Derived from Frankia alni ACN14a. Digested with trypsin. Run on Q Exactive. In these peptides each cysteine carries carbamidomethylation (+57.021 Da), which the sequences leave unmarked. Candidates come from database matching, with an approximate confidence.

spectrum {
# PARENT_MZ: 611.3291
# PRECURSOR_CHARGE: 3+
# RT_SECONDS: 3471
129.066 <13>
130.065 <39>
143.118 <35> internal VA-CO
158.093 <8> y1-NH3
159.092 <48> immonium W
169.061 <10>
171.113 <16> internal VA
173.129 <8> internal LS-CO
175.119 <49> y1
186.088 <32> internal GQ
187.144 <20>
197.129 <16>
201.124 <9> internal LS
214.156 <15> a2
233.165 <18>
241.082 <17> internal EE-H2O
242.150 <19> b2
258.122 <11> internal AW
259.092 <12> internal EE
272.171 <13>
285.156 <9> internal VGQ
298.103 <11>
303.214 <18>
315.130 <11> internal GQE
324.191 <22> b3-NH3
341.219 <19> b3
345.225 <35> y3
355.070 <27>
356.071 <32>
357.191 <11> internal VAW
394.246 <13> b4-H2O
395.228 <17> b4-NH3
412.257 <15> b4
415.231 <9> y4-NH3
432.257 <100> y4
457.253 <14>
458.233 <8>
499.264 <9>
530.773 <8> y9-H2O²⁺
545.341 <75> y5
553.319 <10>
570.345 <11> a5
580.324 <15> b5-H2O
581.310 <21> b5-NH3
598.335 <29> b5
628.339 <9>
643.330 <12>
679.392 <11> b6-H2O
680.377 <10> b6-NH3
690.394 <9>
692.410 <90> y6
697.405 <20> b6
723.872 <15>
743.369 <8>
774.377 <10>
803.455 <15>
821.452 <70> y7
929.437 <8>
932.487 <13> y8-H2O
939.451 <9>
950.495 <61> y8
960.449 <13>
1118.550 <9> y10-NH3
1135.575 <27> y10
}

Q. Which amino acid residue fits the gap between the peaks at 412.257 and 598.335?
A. The spacing comes out at 186.078. That corresponds to tryptophan (W), residue mass 186.079.

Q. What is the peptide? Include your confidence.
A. QLVAWVGQEEFLSGLR (0.99)
Probably co-isolated: FLWMWPNAR [z=2] - y4 457.253, y5 643.330, y6 774.377, y7 960.449